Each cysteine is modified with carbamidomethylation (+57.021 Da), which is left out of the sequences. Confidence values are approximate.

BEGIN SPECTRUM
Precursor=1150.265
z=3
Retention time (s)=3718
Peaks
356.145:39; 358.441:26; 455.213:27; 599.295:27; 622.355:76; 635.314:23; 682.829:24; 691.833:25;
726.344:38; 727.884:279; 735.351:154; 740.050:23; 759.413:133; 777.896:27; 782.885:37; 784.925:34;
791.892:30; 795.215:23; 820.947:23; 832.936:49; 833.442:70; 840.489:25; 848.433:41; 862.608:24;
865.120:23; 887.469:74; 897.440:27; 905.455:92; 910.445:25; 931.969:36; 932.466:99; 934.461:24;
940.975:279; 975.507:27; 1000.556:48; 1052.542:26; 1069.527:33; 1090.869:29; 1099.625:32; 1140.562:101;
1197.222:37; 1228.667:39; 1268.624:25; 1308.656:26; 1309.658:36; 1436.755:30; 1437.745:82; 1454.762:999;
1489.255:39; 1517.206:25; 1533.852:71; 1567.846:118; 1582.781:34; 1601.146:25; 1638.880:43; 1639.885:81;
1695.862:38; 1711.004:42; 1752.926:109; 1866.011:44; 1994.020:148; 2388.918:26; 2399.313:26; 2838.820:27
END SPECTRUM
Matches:
1) TN[+0.9840]DRPSIGNLAGANSLLNALPEEVIQHTFNLK via the M+1 peak | 0.90
Modified residues: deamidation on N2
Bonds covered: 17 of 31
From protein: Glycinin G2 (GY2, P04405)
Residues: 426-457
Organism: Glycine max
Residues the ladder does not order: T1-L10, P21-E22, T28-K32
Explained peaks: y12 = 1454.762, b19²⁺ = 940.975, y12²⁺ = 727.884, b15²⁺ = 735.351, b20 = 1994.020, y6 = 759.413, y13 = 1567.846, y15 = 1752.926, b11 = 1140.562, b19-NH3²⁺ = 932.466, b18²⁺ = 905.455, y12-NH3 = 1437.745, y14 iso1 = 1639.885, y5 = 622.355, y7 = 887.469, y8 = 1000.556, y16 = 1866.011, y14 = 1638.880, b17²⁺ = 848.433, y10 = 1228.667, int(PEE) = 356.145, b15-H2O²⁺ = 726.344, b17 = 1695.862, b16-H2O²⁺ = 782.885, b19-H2O²⁺ = 931.969, b16 = 1582.781, b10 = 1069.527, y9 = 1099.625, y12-H2O = 1436.755, b16²⁺ = 791.892, int(PEEV) = 455.213, b12²⁺ = 599.295, b13 = 1268.624, b14²⁺ = 691.833, b14-H2O²⁺ = 682.829

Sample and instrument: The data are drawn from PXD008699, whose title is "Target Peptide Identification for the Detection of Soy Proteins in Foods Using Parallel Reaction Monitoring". Species: Glycine max. The study sought target peptides for detecting soy protein in foods such as a cookie matrix using parallel reaction monitoring. Soy ingredients were extracted and digested and analysed by data-dependent discovery LC-MS/MS to find candidate peptides. Soy ingredients extracted in 50 mM Tris-HCl pH 8.6 with 6 M urea, 20 mM DTT, 1% PVPP; in-solution trypsin digestion, C18 spin column cleanup; LC-MS/MS top 10 data-dependent acquisition on Q Exactive Plus Orbitrap. Experimental condition: material: seed (soy ingredient); extract: Tris-HCl urea DTT PVPP buffer, tryptic digest. The digest was prepared with trypsin. Precursors were fragmented using HCD.